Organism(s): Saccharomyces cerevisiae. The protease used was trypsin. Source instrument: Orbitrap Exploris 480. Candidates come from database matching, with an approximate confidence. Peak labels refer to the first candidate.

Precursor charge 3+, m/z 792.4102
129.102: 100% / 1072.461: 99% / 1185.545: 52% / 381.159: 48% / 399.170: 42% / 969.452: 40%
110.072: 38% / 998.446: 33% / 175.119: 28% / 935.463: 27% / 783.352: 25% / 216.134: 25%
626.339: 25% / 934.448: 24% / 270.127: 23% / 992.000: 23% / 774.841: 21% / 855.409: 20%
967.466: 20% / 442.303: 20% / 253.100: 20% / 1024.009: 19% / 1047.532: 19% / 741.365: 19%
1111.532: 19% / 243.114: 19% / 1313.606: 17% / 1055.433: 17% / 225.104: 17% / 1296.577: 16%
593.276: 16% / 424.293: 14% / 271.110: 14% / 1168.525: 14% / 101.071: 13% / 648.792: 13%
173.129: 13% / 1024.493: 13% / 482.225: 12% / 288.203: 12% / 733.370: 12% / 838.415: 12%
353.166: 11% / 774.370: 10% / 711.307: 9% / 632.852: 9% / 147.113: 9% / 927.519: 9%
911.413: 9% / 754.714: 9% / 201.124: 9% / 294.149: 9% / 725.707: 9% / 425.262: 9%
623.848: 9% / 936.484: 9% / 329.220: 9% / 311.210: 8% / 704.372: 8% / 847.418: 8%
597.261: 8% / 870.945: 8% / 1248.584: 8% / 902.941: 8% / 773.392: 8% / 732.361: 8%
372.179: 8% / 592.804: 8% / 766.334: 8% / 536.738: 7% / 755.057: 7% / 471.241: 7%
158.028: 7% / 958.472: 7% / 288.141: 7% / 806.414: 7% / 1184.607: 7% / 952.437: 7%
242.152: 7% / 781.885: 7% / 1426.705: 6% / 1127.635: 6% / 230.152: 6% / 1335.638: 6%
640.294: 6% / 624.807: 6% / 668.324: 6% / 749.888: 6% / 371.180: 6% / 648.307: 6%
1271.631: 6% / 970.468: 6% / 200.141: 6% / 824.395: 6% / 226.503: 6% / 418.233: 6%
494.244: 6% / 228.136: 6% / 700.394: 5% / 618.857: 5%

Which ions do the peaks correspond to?
Imm-H	110.072
y1-H2O	129.102
y1	147.113
a2	173.129
b2	201.124
y2-CH4SO	230.152
y2	294.149
b3-H2O	311.210
b3	329.220
int(LEE)	372.179
y4-CH4SO	418.233
b4-H2O	424.293
b4	442.303
y4	482.225
y11-CH4SO^2	592.804
y5	597.261
b11-H2O^2	623.848
y11^2	624.807
b11^2	632.852
y12^2	668.324
b6	700.394
y6	711.307
y19^3	725.707
y20^3	754.714
y14^2	781.885
y7	824.395
y15^2	838.415
y8-CH4SO	847.418
y16-CH4SO^2	870.945
y16^2	902.941
y8	911.413
b8	927.519
y9-CH4SO	934.448
y17-CH4SO^2	935.463
y17-H2O^2	958.472
y17^2	967.466
y9	998.446
y18^2	1024.009
y10-CH4SO	1047.532
y10	1111.532
b10	1127.635
y11	1248.584
y12-CH4SO	1271.631
y12	1335.638

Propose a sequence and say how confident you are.
LSKLEEINLSHLSSLNDSTM(ox)K
Estimated probability: 99%
Other contenders: n/a